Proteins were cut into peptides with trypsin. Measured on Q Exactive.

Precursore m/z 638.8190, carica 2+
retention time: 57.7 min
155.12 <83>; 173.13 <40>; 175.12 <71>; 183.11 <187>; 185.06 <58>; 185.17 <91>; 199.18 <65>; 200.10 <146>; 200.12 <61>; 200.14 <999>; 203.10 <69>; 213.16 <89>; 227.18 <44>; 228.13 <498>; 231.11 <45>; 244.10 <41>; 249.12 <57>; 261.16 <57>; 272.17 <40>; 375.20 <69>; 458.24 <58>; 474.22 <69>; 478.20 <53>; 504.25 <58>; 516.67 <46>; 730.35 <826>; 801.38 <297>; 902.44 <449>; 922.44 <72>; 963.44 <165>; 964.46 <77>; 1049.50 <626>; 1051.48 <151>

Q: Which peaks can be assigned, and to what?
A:
* 175.12 = y1
* 200.14 = a2
* 228.13 = b2
* 231.11 = internal FT-H2O
* 249.12 = internal FT
* 375.20 = b3
* 458.24 = b4-H2O
* 504.25 = y5
* 730.35 = y7
* 801.38 = y8
* 902.44 = y9
* 1049.50 = y10

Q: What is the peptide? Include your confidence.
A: NIFTAPEQGSGR
Match confidence: high, 99%

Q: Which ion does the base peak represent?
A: What appears at m/z 200.14 is a2, namely the first 2 residues (NI), charge 1+, minus CO.

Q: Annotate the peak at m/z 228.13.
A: mz=228.13; ion=b2; description=the first 2 residues (NI), charge 1+

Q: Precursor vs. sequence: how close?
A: Error +2.1 ppm vs. calculated m/z 638.8177.